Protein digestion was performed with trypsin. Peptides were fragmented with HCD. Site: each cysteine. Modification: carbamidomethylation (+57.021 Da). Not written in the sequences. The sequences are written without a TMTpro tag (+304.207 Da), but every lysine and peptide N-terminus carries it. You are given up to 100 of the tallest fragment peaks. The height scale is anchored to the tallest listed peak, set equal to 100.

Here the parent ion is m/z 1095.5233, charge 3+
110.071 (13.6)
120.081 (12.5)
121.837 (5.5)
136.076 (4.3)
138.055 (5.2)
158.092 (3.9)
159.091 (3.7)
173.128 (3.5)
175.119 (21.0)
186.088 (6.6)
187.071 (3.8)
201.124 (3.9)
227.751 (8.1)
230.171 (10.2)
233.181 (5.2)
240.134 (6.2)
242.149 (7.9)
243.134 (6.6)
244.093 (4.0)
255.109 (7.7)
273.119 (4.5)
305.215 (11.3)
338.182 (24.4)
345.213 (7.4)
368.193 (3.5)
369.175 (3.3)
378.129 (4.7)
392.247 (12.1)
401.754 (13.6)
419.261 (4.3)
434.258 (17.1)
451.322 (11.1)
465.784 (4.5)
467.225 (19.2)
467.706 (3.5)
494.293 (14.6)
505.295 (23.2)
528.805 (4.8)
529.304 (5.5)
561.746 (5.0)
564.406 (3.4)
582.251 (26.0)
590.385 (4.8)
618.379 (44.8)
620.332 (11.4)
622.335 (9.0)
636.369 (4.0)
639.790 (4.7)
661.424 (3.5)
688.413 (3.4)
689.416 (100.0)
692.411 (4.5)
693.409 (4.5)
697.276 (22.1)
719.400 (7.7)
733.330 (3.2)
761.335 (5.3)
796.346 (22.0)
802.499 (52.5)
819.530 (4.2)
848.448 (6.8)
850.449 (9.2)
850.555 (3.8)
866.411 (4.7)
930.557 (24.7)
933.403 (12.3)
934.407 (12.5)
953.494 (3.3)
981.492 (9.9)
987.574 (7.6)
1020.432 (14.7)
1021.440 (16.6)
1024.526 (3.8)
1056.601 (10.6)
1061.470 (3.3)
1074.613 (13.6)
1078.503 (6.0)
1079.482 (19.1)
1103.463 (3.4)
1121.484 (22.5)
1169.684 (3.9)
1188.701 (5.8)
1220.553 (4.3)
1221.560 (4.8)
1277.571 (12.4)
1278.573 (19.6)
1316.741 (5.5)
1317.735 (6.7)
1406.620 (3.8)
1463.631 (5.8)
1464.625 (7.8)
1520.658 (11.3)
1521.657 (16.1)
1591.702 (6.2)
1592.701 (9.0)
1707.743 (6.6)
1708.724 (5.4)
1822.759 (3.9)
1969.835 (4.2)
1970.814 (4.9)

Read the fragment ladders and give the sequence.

Given a precursor m/z of 1095.5233 and a charge of 3+, the neutral mass equals 3283.548 Da.

y series, C-terminal end first, starting from the mass of water plus a proton (19.018):
y1 175.119: +156.101 = R
y2 338.182: +163.063 = Y
y3 467.225: +129.043 = E
y4 582.251: +115.026 = D
y5 697.276: +115.025 = D
y6 796.346: +99.070 = V
y7 933.403: +137.057 = H
y8 1020.432: +87.029 = S
y9 1121.484: +101.052 = T
y10 1220.553: +99.069 = V
y11 1277.571: +57.018 = G
y12 1406.620: +129.049 = E
y13 1463.631: +57.011 = G
y14 1520.658: +57.027 = G
y15 1591.702: +71.044 = A
Final y -> MH+: 1692.85 = a gap (residues unknown)

We read the b series from the N-terminus, starting from a proton (1.007):
b1 434.258: +433.251 = E with the terminal +304.21
b2 505.295: +71.037 = A
b3 618.379: +113.084 = L/I
b4 689.416: +71.037 = A
b5 802.499: +113.083 = L/I
b6 930.557: +128.058 = Q
b7 987.574: +57.017 = G
b8 1074.613: +87.039 = S
b10 1316.741: +242.128 = a gap (could be E + L/I, in either order)

Joining the ladders at b 1316.741 and y 1591.702: 377.12 = a gap (residues unknown)

Together the steps give EALALQGS[242.128 Da][377.12 Da]AGGEGVTSHVDDEYR, with each open stretch written as its mass. Any L could be I.

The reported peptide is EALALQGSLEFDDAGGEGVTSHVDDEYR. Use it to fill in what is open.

242.128 = LE (calculated 242.127)
377.12 = FDD (calculated 377.122)
The whole peptide comes to 3283.544 Da, against 3283.548 measured.

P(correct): 0.99
Peak identities: 110.071 = imm(H), 120.081 = imm(F), 136.076 = imm(Y), 158.092 = y1-17, 173.128 = SL-28 internal, 175.119 = y1, 186.088 = QG internal, 187.071 = DA internal, 201.124 = SL internal, 242.149 = LQ internal, 243.134 = LE internal, 244.093 = DAG internal, 255.109 = QGS-18 internal, 273.119 = QGS internal, 305.215 = tag ion, 338.182 = y2, 378.129 = FDD internal, 434.258 = b1, 467.225 = y3, 505.295 = b2, 582.251 = y4, 590.385 = a3, 618.379 = b3, 661.424 = a4, 689.416 = b4, 697.276 = y5, 796.346 = y6, 802.499 = b5, 930.557 = b6, 933.403 = y7, 934.407 = y7 isotope, 987.574 = b7, 1020.432 = y8, 1021.440 = y8 isotope, 1056.601 = b8-18, 1074.613 = b8, 1103.463 = y9-18, 1121.484 = y9, 1169.684 = b9-18, 1220.553 = y10, 1221.560 = y10 isotope, 1277.571 = y11, 1316.741 = b10, 1317.735 = b10 isotope, 1406.620 = y12, 1463.631 = y13, 1464.625 = y13 isotope, 1520.658 = y14, 1521.657 = y14 isotope, 1591.702 = y15, 1592.701 = y15 isotope